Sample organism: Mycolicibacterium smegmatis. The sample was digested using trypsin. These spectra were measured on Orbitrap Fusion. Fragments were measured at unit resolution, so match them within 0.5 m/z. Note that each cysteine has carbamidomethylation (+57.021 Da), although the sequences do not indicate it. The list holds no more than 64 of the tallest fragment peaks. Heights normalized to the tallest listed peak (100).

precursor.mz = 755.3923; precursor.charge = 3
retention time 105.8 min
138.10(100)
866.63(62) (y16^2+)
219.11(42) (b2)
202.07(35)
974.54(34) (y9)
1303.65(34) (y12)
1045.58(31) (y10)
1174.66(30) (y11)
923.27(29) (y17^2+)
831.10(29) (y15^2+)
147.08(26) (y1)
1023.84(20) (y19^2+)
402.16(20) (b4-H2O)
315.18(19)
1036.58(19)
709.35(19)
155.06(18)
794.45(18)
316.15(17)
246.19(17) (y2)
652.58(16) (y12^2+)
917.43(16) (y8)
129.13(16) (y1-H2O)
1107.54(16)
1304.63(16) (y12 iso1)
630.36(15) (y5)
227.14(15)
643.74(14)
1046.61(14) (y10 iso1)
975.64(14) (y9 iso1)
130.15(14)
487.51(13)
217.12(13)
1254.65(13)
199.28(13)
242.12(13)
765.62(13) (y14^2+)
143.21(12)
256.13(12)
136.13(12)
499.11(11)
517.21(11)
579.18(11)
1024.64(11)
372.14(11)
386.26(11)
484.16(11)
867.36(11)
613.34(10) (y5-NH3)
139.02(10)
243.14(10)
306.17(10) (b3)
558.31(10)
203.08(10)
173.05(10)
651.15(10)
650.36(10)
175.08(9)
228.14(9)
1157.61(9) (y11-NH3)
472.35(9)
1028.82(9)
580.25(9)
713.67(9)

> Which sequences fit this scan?
AM[Oxidation]SNIAMLLEEAGSSLRDIVK
Confidence: high

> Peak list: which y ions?
y1, y2, y5, y8, y9, y10, y11, y12, y14, y15, y16, y17 and y19.

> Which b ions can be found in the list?
b2 and b3.

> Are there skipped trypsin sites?
The peptide has 1, after R17.